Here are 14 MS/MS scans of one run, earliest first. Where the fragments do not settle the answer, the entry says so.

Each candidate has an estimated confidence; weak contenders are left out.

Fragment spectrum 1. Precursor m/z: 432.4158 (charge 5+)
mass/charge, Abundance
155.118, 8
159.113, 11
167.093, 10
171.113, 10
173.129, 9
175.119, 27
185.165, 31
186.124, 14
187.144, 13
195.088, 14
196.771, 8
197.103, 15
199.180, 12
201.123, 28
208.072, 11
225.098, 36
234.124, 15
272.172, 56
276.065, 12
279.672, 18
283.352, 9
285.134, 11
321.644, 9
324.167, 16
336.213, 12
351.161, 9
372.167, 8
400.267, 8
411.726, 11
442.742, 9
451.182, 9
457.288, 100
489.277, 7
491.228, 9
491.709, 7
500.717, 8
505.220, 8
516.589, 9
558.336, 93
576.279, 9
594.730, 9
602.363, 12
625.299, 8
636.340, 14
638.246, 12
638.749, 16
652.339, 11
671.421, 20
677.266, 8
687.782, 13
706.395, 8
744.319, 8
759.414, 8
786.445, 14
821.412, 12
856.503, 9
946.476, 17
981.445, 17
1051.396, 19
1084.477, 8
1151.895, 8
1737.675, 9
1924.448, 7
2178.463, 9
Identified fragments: 175.119 [y1+ +R], 272.172 [y2+ +P], 400.267 [y3+ +K], 457.288 [y4+ +G], 558.336 [y5+ +T], 279.672 [y5++], 671.421 [y6+ +L], 336.213 [y6++], 786.445 [y7+ +D], 946.476 [y8+ +C[Carbamidomethyl]], 744.319 [b13++], 185.165 [a2+], 167.093 [int(GH-CO)], 186.124 [int(GK)], 195.088 [int(GH)], 197.103 [int(SH-CO)], 225.098 [int(SH)], 276.065 [int(C[Carbamidomethyl]D)], 285.134 [int(HF)], 324.167 [int(VSH)], 372.167 [int(SHF)], 505.220 [int(HFYG)]
Sequence: LVSHFYGHGDVC[Carbamidomethyl]DLTGKPR [0.90]
Mods: carbamidomethylation on C12; Precursor error: +0.0 ppm; Cleavages seen: 8 of 18; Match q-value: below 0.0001; Source protein: Endoplasmic reticulum lectin (erlec1, A0A8C4FDI4); Observed mass: 2157.043 Da

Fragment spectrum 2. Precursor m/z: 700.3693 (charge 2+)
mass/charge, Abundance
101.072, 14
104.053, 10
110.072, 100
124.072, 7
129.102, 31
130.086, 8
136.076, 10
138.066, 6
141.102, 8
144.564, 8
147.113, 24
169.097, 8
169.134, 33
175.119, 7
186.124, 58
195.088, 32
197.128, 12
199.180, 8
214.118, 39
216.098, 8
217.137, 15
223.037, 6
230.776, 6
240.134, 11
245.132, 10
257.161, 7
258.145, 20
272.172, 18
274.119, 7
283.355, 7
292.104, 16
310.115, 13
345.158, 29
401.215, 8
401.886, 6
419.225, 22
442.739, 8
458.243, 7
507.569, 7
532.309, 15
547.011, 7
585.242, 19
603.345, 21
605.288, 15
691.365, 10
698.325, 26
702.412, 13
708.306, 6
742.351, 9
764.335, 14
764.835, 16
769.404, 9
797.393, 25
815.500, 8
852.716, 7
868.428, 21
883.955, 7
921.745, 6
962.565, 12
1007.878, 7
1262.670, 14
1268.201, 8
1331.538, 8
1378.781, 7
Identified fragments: 147.113 [y1+ +K], 419.225 [y4+ +GSQ], 532.309 [y5+ +L], 603.345 [y6+ +A], 702.412 [y7+ +V], 815.500 [y8+ +L], 962.565 [y9+ +F], 1262.670 [y12+ +GDQ], 195.088 [b2+ +HG], 310.115 [b3+ +D], 585.242 [b5+ +QF], 698.325 [b6+ +L], 797.393 [b7+ +V], 868.428 [b8+ +A], 129.102 [y1-H2O+], 130.086 [y1-NH3+], 257.161 [y2-H2O+], 258.145 [y2-NH3+], 401.215 [y4-H2O+], 292.104 [b3-H2O+], 769.404 [a7+], 691.365 [precursor-H2O++], 216.098 [int(SQ)], 101.072 [Imm-Q], 110.072 [Imm-H]
Sequence: HGDQFLVALGSQK [0.99]
Mods: none; Precursor error: -1.1 ppm; Cleavages seen: 10 of 12; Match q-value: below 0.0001; Observed mass: 1398.724 Da
Probable second peptide in the scan: NVMLLPVGSSDDGAHSQNEK (3+, m/z 700.00): 214.118 [b2+], 345.158 [b3+], 458.243 [b4+], 605.288 [y5+], 742.351 [y6+], 1331.538 [y13+]

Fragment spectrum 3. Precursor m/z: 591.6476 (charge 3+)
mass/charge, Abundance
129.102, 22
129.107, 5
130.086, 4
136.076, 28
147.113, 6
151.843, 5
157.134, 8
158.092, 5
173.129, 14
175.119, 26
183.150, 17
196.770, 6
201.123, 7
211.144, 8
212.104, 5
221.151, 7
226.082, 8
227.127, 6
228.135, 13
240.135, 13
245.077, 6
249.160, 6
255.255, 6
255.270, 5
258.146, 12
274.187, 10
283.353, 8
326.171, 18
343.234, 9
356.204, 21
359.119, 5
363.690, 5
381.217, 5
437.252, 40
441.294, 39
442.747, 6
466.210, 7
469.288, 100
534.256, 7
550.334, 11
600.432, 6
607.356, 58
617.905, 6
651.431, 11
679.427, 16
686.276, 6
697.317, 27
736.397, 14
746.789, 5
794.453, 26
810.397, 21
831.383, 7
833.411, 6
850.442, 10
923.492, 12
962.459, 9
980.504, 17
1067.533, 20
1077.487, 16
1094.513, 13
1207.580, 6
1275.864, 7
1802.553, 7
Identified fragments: 175.119 [y1+ +R], 274.187 [y2+ +V], 437.252 [y3+ +Y], 550.334 [y4+ +I], 607.356 [y5+ +G], 736.397 [y6+ +E], 850.442 [y7+ +N], 1094.513 [y9+ +DE], 356.204 [b3+ +RQA], 469.288 [b4+ +I], 679.427 [b6+ +PL], 794.453 [b7+ +D], 923.492 [b8+ +E], 158.092 [y1-NH3+], 833.411 [y7-NH3+], 962.459 [y8-NH3+], 1077.487 [y9-NH3+], 441.294 [a4+], 651.431 [a6+], 183.150 [int(IP-CO)], 211.144 [int(IP)], 245.077 [int(DE)], 326.171 [int(PLD)], 359.119 [int(DEN)], 136.076 [Imm-Y]
Sequence: RQAIPLDENEGIYVR [0.99]
Mods: none; Precursor error: -0.4 ppm; Cleavages seen: 11 of 14; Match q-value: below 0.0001; Source protein: Major vault protein (mvp, A0A8C4DMN4); Observed mass: 1771.921 Da

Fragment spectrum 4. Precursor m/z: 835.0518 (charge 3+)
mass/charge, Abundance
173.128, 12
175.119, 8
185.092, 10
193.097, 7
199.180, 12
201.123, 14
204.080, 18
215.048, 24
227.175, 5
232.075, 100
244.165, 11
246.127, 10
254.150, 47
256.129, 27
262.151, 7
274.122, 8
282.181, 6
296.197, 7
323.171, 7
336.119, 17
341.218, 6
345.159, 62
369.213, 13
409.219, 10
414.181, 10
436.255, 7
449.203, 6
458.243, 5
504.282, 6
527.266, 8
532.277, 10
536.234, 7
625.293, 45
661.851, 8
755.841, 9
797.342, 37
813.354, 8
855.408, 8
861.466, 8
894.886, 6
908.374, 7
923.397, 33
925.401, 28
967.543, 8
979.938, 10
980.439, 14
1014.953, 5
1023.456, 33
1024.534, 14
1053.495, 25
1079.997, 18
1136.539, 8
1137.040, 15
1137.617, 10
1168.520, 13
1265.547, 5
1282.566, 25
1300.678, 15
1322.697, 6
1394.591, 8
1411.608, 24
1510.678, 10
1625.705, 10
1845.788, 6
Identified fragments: 175.119 [y1+ +R], 262.151 [y2+ +S], 409.219 [y3+ +F], 625.293 [y5+ +SE], 797.342 [y7+ +GD], 925.401 [y8+ +Q], 1053.495 [y9+ +K], 1168.520 [y10+ +D], 1282.566 [y11+ +N], 1411.608 [y12+ +E], 1510.678 [y13+ +V], 755.841 [y13++], 1625.705 [y14+ +D], 813.354 [y14++], 894.886 [y15++ +Y], 1845.788 [y16+ +G], 923.397 [y16++], 979.938 [y17++ +L], 1023.456 [y18++ +S], 1079.997 [y19++ +I], 1136.539 [y20++ +L], 232.075 [b2+ +AC[Carbamidomethyl]], 345.159 [b3+ +L], 458.243 [b4+ +I], 908.374 [y8-NH3+], 1265.547 [y11-NH3+], 1394.591 [y12-NH3+], 527.266 [b5-H2O+], 204.080 [a2+], 173.128 [int(IS-CO)], 199.180 [int(LI-CO)], 201.123 [int(IS)], 227.175 [int(LI)], 246.127 [int(C[Carbamidomethyl]L-CO)], 274.122 [int(C[Carbamidomethyl]L)], 336.119 [int(GYD)], 449.203 [int(LGYD)], 980.439 [y17++ iso1], 1137.040 [y20++ iso1]
Sequence: AC[Carbamidomethyl]LISLGYDVENDKQGDSEFSR [0.99]
Mods: carbamidomethylation on C2; Precursor error: +0.1 ppm; Cleavages seen: 18 of 21; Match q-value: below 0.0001; Observed mass: 2502.134 Da
Probable second peptide in the scan: SPALYIYTSGTTGLPK (2+, m/z 834.95): 185.092 [b2+], 244.165 [y2+], 256.129 [b3+], 369.213 [b4+], 532.277 [b5+], 861.466 [y9+], 1024.534 [y10+], 1137.617 [y11+], 1300.678 [y12+]

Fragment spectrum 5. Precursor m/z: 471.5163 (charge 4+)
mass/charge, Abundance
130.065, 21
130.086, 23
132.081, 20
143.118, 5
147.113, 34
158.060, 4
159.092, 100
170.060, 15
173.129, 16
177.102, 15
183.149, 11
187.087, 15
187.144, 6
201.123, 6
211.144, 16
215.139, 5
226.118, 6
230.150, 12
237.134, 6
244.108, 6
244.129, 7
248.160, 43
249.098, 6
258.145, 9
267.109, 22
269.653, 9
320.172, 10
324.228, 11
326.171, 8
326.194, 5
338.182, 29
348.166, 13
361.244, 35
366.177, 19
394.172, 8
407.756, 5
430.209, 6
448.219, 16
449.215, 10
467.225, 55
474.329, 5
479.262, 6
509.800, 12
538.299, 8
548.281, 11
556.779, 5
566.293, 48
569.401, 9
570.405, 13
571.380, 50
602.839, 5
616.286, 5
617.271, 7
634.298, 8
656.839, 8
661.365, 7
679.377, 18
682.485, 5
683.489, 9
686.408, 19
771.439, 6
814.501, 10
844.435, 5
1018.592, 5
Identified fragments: 147.113 [y1+ +K], 248.160 [y2+ +T], 361.244 [y3+ +L], 474.329 [y4+ +L], 571.380 [y5+ +P], 686.408 [y6+ +D], 814.501 [y7+ +K], 407.756 [y7++], 1018.592 [y9+ +GF], 509.800 [y9++], 602.839 [y10++ +W], 201.123 [b2+ +TV], 338.182 [b3+ +H], 467.225 [b4+ +E], 566.293 [b5+ +V], 679.377 [b6+ +L], 656.839 [b11++], 130.086 [y1-NH3+], 230.150 [y2-H2O+], 320.172 [b3-H2O+], 449.215 [b4-H2O+], 548.281 [b5-H2O+], 661.365 [b6-H2O+], 173.129 [a2+], 538.299 [a5+], 183.149 [int(PL-CO)], 187.144 [int(LT-CO)], 211.144 [int(PL)], 215.139 [int(LT)], 237.134 [int(VH)], 244.108 [int(WG)], 244.129 [int(KD)], 249.098 [int(HE-H2O)], 267.109 [int(HE)], 324.228 [int(PLL)], 326.171 [int(DPL)], 348.166 [int(VHE-H2O)], 366.177 [int(VHE)], 448.219 [int(GFKD)], 479.262 [int(HEVL)], 159.092 [Imm-W]
Sequence: TVHEVLWGFKDPLLTK [0.99]
Mods: none; Precursor error: +0.4 ppm; Cleavages seen: 13 of 15; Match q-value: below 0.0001; Source protein: Lysosome membrane protein 2 (scarb2a, A0A8C4DEG6); Observed mass: 1882.036 Da

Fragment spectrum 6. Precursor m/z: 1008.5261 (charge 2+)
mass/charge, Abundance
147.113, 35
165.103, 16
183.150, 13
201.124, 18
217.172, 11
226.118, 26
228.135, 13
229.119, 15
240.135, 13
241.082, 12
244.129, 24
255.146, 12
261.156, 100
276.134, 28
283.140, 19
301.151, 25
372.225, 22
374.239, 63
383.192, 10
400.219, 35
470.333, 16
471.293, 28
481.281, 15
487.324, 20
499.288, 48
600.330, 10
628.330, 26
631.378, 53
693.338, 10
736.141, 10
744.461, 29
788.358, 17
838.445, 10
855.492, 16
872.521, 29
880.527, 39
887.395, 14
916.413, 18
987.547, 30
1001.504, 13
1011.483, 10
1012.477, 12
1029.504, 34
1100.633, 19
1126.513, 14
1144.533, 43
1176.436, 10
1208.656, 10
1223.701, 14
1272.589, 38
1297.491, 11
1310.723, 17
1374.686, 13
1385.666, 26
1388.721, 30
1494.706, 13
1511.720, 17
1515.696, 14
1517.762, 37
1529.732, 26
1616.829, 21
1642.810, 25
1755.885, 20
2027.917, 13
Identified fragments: 147.113 [y1+ +K], 261.156 [y2+ +N], 374.239 [y3+ +I], 487.324 [y4+ +I], 631.378 [y6+ +GS], 744.461 [y7+ +L], 872.521 [y8+ +Q], 987.547 [y9+ +D], 1100.633 [y10+ +I], 1388.721 [y12+ +C[Carbamidomethyl]Q], 1517.762 [y13+ +E], 1616.829 [y14+ +V], 301.151 [b3+ +KGD], 400.219 [b4+ +V], 499.288 [b5+ +V], 628.330 [b6+ +E], 788.358 [b7+ +C[Carbamidomethyl]], 916.413 [b8+ +Q], 1029.504 [b9+ +I], 1144.533 [b10+ +D], 1272.589 [b11+ +Q], 1385.666 [b12+ +L], 693.338 [b12++], 1529.732 [b14+ +GS], 1642.810 [b15+ +I], 1755.885 [b16+ +I], 244.129 [y2-NH3+], 855.492 [y8-NH3+], 283.140 [b3-H2O+], 383.192 [b4-NH3+], 481.281 [b5-H2O+], 1012.477 [b9-NH3+], 1126.513 [b10-H2O+], 1511.720 [b14-H2O+], 372.225 [a4+], 471.293 [a5+], 1001.504 [a9+], 201.124 [int(SI)], 228.135 [int(IN)], 229.119 [int(VE)]
Sequence: KGDVVEC[Carbamidomethyl]QIDQLGSIINK [0.99]
Mods: carbamidomethylation on C7; Precursor error: +0.9 ppm; Cleavages seen: 14 of 17; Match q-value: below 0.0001; Source protein: Fumarylacetoacetate hydrolase domain containing 2A (A0A8C4IHH5); Observed mass: 2015.038 Da

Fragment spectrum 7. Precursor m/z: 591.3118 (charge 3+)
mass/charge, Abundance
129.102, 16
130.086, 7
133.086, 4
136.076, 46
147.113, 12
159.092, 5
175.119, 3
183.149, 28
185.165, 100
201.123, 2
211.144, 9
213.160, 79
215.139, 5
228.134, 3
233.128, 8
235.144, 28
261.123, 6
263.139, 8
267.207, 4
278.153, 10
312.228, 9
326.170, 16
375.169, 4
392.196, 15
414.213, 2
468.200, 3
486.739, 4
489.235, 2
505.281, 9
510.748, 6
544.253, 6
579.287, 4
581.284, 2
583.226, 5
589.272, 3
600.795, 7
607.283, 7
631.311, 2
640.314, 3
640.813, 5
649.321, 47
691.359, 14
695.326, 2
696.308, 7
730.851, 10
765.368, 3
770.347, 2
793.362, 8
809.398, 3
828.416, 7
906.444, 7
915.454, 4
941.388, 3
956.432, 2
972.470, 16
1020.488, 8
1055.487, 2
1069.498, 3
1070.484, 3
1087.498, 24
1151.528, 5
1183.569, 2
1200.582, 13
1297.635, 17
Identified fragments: 147.113 [y1+ +K], 278.153 [y2+ +M], 392.196 [y3+ +N], 505.281 [y4+ +I], 691.359 [y5+ +W], 828.416 [y6+ +H], 915.454 [y7+ +S], 972.470 [y8+ +G], 486.739 [y8++], 1087.498 [y9+ +D], 544.253 [y9++], 1200.582 [y10+ +L], 600.795 [y10++], 1297.635 [y11+ +P], 649.321 [y11++], 730.851 [y12++ +Y], 213.160 [b2+ +VL], 312.228 [b3+ +V], 129.102 [y1-H2O+], 130.086 [y1-NH3+], 261.123 [y2-NH3+], 375.169 [y3-NH3+], 640.314 [y11-H2O++], 640.813 [y11-NH3++], 185.165 [a2+], 183.149 [int(PL-CO)], 211.144 [int(PL)], 228.134 [int(IN)], 235.144 [int(VY-CO)], 263.139 [int(VY)], 326.170 [int(PLD)], 414.213 [int(WIN)], 468.200 [int(GSHW)], 489.235 [int(YPLD)], 607.283 [int(PLDGSH)], 136.076 [Imm-Y], 159.092 [Imm-W]
Sequence: VLVYPLDGSHWINMK [0.85]; or VLVYPIDGSHWINMK [0.10]
Leucine and isoleucine cannot be told apart here.
Mods: none; Precursor error: +0.5 ppm; Cleavages seen: 13 of 14; Observed mass: 1770.914 Da

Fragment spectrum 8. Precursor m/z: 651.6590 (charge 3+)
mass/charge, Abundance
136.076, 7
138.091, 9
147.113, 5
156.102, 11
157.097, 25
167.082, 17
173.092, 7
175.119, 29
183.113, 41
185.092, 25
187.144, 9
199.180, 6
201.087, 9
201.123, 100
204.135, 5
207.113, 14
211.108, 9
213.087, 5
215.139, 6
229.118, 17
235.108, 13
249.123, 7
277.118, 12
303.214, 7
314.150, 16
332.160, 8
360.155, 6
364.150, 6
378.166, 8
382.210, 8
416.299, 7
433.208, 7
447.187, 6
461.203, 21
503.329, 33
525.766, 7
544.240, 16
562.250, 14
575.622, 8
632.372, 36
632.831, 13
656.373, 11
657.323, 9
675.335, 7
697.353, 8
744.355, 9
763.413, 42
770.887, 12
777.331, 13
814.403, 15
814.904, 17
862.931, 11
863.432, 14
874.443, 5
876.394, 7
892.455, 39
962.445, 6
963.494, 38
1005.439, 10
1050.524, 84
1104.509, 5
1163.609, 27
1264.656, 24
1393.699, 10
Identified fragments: 175.119 [y1+ +R], 303.214 [y2+ +K], 416.299 [y3+ +L], 503.329 [y4+ +S], 632.372 [y5+ +E], 763.413 [y6+ +M], 382.210 [y6++], 892.455 [y7+ +E], 963.494 [y8+ +A], 1050.524 [y9+ +S], 525.766 [y9++], 1163.609 [y10+ +L], 1264.656 [y11+ +T], 632.831 [y11++], 1393.699 [y12+ +E], 697.353 [y12++], 770.887 [y13++ +F], 814.403 [y14++ +S], 862.931 [y15++ +P], 575.622 [y15+++], 229.118 [b2+ +EV], 874.443 [y7-H2O+], 211.108 [b2-H2O+], 201.123 [a2+], 157.097 [int(PS-CO)], 167.082 [int(PS-H2O)], 173.092 [int(AE-CO)], 185.092 [int(PS)], 187.144 [int(TL-CO)], 201.087 [int(AE)], 207.113 [int(SF-CO)], 215.139 [int(TL)], 235.108 [int(SF)], 249.123 [int(FE-CO)], 277.118 [int(FE)], 314.150 [int(PSF-H2O)], 332.160 [int(PSF)], 360.155 [int(FET-H2O)], 364.150 [int(SFE)], 378.166 [int(FET)], 461.203 [int(PSFE)], 562.250 [int(PSFET)], 675.335 [int(PSFETL)], 814.904 [y14++ iso1], 863.432 [y15++ iso1]
Sequence: EVPSFETLSAEMESLKR [0.99]
Mods: none; Precursor error: -0.5 ppm; Cleavages seen: 15 of 16; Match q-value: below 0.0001; Source protein: ethanolamine kinase (LOC127352879, A0A8P4G6S4); Observed mass: 1951.955 Da

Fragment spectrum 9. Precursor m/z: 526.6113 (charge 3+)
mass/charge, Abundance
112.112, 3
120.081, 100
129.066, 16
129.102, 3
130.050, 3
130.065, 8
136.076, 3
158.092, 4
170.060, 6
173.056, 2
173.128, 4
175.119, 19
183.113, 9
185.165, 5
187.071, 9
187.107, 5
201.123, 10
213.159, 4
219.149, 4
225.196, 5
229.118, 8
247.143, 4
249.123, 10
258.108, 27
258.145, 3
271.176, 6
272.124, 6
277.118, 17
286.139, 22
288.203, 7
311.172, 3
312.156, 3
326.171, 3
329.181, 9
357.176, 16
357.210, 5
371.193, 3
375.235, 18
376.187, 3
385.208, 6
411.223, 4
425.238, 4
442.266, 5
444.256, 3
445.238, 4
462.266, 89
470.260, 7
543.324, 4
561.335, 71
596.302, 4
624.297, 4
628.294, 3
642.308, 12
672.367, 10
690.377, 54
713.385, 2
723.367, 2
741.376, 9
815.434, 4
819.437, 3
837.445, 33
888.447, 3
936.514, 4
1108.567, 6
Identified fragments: 175.119 [y1+ +R], 288.203 [y2+ +I], 375.235 [y3+ +S], 462.266 [y4+ +S], 561.335 [y5+ +V], 690.377 [y6+ +E], 837.445 [y7+ +F], 936.514 [y8+ +V], 1108.567 [y10+ +GD], 129.066 [b2+ +AG], 258.108 [b3+ +E], 357.176 [b4+ +V], 470.260 [b5+ +L], 642.308 [b7+ +GD], 741.376 [b8+ +V], 888.447 [b9+ +F], 158.092 [y1-NH3+], 271.176 [y2-NH3+], 444.256 [y4-H2O+], 445.238 [y4-NH3+], 543.324 [y5-H2O+], 672.367 [y6-H2O+], 819.437 [y7-H2O+], 624.297 [b7-H2O+], 723.367 [b8-H2O+], 329.181 [a4+], 442.266 [a5+], 713.385 [a8+], 173.056 [int(GD)], 173.128 [int(SI-CO)], 183.113 [int(SI-H2O)], 185.165 [int(VL-CO)], 187.071 [int(GE)], 187.107 [int(VS)], 201.123 [int(SI)], 213.159 [int(VL)], 219.149 [int(VF-CO)], 229.118 [int(EV)], 247.143 [int(VF)], 249.123 [int(FE-CO)], 272.124 [int(GDV)], 277.118 [int(FE)], 286.139 [int(GEV)], 376.187 [int(VFE)], 385.208 [int(VLGD)], 120.081 [Imm-F]
Sequence: AGEVLGDVFEVSSIR [0.99]
Mods: none; Precursor error: +1.5 ppm; Cleavages seen: 12 of 14; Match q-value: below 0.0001; Source protein: Zgc:152830 (zgc:152830, A0A8C4IL49); Observed mass: 1576.812 Da

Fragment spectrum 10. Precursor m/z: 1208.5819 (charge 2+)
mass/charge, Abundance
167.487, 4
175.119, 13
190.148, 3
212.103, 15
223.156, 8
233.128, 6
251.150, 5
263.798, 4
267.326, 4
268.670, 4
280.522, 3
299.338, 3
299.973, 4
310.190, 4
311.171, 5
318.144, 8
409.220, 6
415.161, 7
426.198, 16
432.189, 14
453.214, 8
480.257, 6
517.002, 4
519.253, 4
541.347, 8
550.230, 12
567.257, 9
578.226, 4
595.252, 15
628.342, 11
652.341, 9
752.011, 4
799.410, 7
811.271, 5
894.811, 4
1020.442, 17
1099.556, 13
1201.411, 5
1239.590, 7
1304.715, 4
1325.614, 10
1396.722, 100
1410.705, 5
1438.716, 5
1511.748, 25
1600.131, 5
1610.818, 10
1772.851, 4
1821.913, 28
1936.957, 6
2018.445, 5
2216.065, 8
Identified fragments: 175.119 [y1+ +R], 409.220 [y3+ +AY], 480.257 [y4+ +A], 652.341 [y6+ +AT], 799.410 [y7+ +F], 1099.556 [y10+ +SNV], 1396.722 [y13+ +PSI], 1511.748 [y14+ +D], 1610.818 [y15+ +V], 1821.913 [y17+ +PN], 318.144 [b3+ +YPG], 595.252 [b5+ +YN], 1020.442 [b9+], 578.226 [b5-NH3+], 233.128 [a2+], 567.257 [a5+], 212.103 [int(NP)], 311.171 [int(PNV)], 426.198 [int(PNVD)], 432.189 [int(PGYN)]
Sequence: YPGYNPNVDPSISNVFATAAYR [0.95]
Mods: none; Precursor error: -0.1 ppm; Cleavages seen: 11 of 21; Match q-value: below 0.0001; Source protein: Myeloid-specific peroxidase (mpx, A0A8C4GX97); Observed mass: 2415.149 Da

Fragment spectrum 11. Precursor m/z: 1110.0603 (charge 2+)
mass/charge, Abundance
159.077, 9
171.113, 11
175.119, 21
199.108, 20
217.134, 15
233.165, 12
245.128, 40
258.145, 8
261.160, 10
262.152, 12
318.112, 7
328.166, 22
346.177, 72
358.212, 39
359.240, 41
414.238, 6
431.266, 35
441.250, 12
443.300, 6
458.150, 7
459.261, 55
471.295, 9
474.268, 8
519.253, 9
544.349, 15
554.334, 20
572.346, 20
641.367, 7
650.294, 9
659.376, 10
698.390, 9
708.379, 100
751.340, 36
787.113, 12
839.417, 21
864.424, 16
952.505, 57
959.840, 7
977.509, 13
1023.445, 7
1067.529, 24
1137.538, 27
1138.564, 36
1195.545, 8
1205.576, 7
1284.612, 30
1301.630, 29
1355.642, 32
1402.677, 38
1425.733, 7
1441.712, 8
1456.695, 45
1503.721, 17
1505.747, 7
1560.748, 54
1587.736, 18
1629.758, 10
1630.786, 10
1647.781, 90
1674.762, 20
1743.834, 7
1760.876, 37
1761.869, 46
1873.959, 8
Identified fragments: 175.119 [y1+ +R], 359.240 [y3+ +LA], 474.268 [y4+ +D], 708.379 [y6+ +PH], 839.417 [y7+ +M], 952.505 [y8+ +L], 1067.529 [y9+ +D], 1138.564 [y10+ +A], 1301.630 [y11+ +Y], 1402.677 [y12+ +T], 1503.721 [y13+ +T], 1560.748 [y14+ +G], 1647.781 [y15+ +S], 1760.876 [y16+ +L], 1873.959 [y17+ +L], 199.108 [b2+ +TP], 346.177 [b3+ +F], 459.261 [b4+ +L], 572.346 [b5+ +L], 659.376 [b6+ +S], 1284.612 [y11-NH3+], 1629.758 [y15-H2O+], 1743.834 [y16-NH3+], 328.166 [b3-H2O+], 441.250 [b4-H2O+], 554.334 [b5-H2O+], 641.367 [b6-H2O+], 698.390 [b7-H2O+], 864.424 [b16-H2O++], 171.113 [a2+], 431.266 [a4+], 544.349 [a5+], 159.077 [int(GT)], 217.134 [int(PF-CO)], 233.165 [int(FL-CO)], 245.128 [int(PF)], 258.145 [int(LSG)], 261.160 [int(FL)], 358.212 [int(PFL)], 471.295 [int(PFLL)], 1761.869 [y16+ iso1]
Sequence: TPFLLSGTTYADLMPHDLAR [0.99]
Mods: none; Precursor error: -1.4 ppm; Cleavages seen: 16 of 19; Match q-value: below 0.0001; Source protein: Trifunctional enzyme subunit beta, mitochondrial (hadhb, A0A8C4DLP6); Observed mass: 2218.106 Da

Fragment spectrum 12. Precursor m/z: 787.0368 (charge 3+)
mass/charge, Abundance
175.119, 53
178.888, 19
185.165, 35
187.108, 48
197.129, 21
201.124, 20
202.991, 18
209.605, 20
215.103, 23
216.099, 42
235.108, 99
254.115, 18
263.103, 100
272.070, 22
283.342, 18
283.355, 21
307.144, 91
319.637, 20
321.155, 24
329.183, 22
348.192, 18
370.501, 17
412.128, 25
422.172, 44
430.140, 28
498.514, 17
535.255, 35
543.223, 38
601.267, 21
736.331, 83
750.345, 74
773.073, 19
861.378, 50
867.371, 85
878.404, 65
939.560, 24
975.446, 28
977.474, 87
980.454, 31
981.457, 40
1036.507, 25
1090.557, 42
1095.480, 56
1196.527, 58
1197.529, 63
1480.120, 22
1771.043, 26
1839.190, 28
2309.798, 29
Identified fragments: 307.144 [y2+ +C[Carbamidomethyl]K], 422.172 [y3+ +D], 535.255 [y4+ +I], 750.345 [y6+ +SQ], 878.404 [y7+ +Q], 977.474 [y8+ +V], 1090.557 [y9+ +I], 975.446 [b9+], 861.378 [y7-NH3+], 272.070 [b2-H2O+], 430.140 [b4-H2O+], 543.223 [b5-H2O+], 329.183 [int(SQI)]
Sequence: EC[Carbamidomethyl]TGLVDSLMYIVQSQIDC[Carbamidomethyl]K [0.90]
Mods: carbamidomethylation on C2 and carbamidomethylation on C19; Precursor error: -0.8 ppm; Cleavages seen: 8 of 19; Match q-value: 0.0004; Observed mass: 2358.089 Da

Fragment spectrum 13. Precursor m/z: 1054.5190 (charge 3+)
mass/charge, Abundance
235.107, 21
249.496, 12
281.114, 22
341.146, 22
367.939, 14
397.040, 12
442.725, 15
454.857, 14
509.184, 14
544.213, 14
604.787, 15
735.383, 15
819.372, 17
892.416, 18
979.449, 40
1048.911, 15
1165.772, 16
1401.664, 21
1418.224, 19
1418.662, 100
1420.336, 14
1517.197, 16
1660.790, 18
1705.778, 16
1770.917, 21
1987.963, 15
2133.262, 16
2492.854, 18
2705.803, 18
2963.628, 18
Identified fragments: 892.416 [y7+], 979.449 [y8+ +S], 1418.662 [y12+], 1660.790 [y14+ +EL], 819.372 [b8+], 544.213 [b5-H2O+], 235.107 [a2+], 341.146 [int(PDQ)]
Sequence: DFQGNSVALAQSVLAELPDQVSSFFNSYK [0.60]
Observed mass: 3160.535 Da

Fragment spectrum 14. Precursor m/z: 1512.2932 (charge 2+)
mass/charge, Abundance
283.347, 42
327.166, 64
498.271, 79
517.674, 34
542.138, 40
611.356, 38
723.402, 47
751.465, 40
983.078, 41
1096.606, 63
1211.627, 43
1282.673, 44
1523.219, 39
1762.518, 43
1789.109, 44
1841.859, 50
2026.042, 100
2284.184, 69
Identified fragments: 498.271 [y4+], 611.356 [y5+ +I], 1096.606 [y10+], 1211.627 [y11+ +D], 1282.673 [y12+ +A], 2026.042 [y19+], 327.166 [b4+], 723.402 [b8-H2O+]
Sequence: TGPAVTTLSAVTEAESLIADSEVAVIGFFK [0.60]
Observed mass: 3022.572 Da

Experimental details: Source organism: Dicentrarchus labrax. Experimental condition: material: liver; time: 85 days of feeding. Peptides were produced with trypsin as the protease. Instrument | Q Exactive.